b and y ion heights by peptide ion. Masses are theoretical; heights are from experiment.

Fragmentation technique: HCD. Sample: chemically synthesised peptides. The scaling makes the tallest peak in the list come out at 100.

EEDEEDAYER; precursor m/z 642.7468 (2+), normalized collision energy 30
  175.119; 28.0 [y1]
  259.092; 20.0 [b2]
  304.162; 37.0 [y2]
  374.119; 20.0 [b3]
  467.225; 55.0 [y3]
  503.162; 2.0 [b4]
  538.262; 69.0 [y4]
  653.289; 100.0 [y5]
  782.332; 91.0 [y6]
  911.374; 33.0 [y7]
  1026.401; 83.0 [y8]
  1155.444; 3.0 [y9]

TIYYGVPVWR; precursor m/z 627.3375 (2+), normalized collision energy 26
  175.119; 4.0 [y1]
  215.139; 49.0 [b2]
  361.198; 2.0 [y2]
  378.202; 27.0 [b3]
  520.272; 14.0 [y8^2]
  541.266; 3.0 [b4]
  557.319; 63.0 [y4]
  598.287; 3.0 [b5]
  656.388; 8.0 [y5]
  697.356; 2.0 [b6]
  713.409; 67.0 [y6]
  876.473; 56.0 [y7]
  1039.536; 100.0 [y8]

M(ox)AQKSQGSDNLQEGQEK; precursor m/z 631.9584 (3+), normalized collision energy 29
  147.113; 17.0 [y1]
  219.080; 23.0 [b2]
  276.155; 20.0 [y2]
  345.666; 5.0 [b6^2]
  347.138; 21.0 [b3]
  359.672; 9.0 [y6^2]
  374.176; 3.0 [b7^2]
  404.214; 4.0 [y3]
  416.214; 14.0 [y7^2]
  417.692; 6.0 [b8^2]
  461.235; 64.0 [y4]
  473.235; 3.0 [y8^2]
  475.206; 28.0 [b9^2]
  530.749; 2.0 [y9^2]
  532.227; 57.0 [b10^2]
  562.265; 10.0 [b5]
  574.265; 3.0 [y10^2]
  588.769; 54.0 [b11^2]
  590.278; 100.0 [y5]
  602.776; 3.0 [y11^2]
  652.799; 8.0 [b12^2]
  690.324; 20.0 [b6]
  717.320; 11.0 [b13^2]
  718.337; 99.0 [y6]
  745.831; 4.0 [b14^2]
  747.345; 8.0 [b7]
  774.368; 12.0 [y14^2]
  809.860; 3.0 [b15^2]
  831.421; 35.0 [y7]
  834.377; 7.0 [b8]
  838.398; 11.0 [y15^2]
  873.916; 13.0 [y16^2]
  945.464; 23.0 [y8]
  949.404; 21.0 [b9]
  1060.491; 14.0 [y9]
  1063.447; 23.0 [b10]
  1147.523; 6.0 [y10]
  1176.531; 7.0 [b11]
  1204.544; 9.0 [y11]
  1419.635; 3.0 [y13]

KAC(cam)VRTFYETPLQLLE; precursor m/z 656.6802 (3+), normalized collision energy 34
  148.060; 46.0 [y1]
  200.139; 1.0 [b2]
  261.145; 59.0 [y2]
  374.229; 3.0 [y3]
  432.231; 1.0 [b7^2]
  513.763; 4.0 [b8^2]
  578.284; 13.0 [b9^2]
  628.808; 100.0 [b10^2]
  677.335; 26.0 [b11^2]
  716.387; 2.0 [b6]
  733.877; 68.0 [b12^2]
  755.401; 1.0 [y12^2]
  797.906; 88.0 [b13^2]
  804.935; 1.0 [y13^2]
  854.448; 20.0 [b14^2]
  863.456; 3.0 [b7]
  1026.519; 3.0 [b8]
  1155.562; 5.0 [b9]
  1256.609; 10.0 [b10]
  1466.746; 1.0 [b12]

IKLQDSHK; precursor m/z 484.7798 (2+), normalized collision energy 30
  147.113; 15.0 [y1]
  242.186; 21.0 [b2]
  284.172; 6.0 [y2]
  355.270; 6.0 [b3]
  364.190; 2.0 [y6^2]
  371.204; 13.0 [y3]
  428.238; 47.0 [y7^2]
  486.231; 9.0 [y4]
  598.356; 5.0 [b5]
  614.289; 17.0 [y5]
  727.373; 100.0 [y6]
  822.447; 4.0 [b7]
  855.468; 12.0 [y7]

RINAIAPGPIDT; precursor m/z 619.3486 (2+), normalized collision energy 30
  120.066; 4.0 [y1]
  235.092; 10.0 [y2]
  270.192; 2.0 [b2]
  320.200; 1.0 [b6^2]
  368.727; 1.0 [b7^2]
  397.238; 7.0 [b8^2]
  445.229; 10.0 [y4]
  445.764; 8.0 [b9^2]
  455.272; 4.0 [b4]
  502.251; 2.0 [y5]
  568.357; 31.0 [b5]
  599.304; 44.0 [y6]
  639.394; 100.0 [b6]
  670.341; 14.0 [y7]
  736.446; 2.0 [b7]
  793.468; 33.0 [b8]
  1003.605; 12.0 [b10]
  1118.632; 2.0 [b11]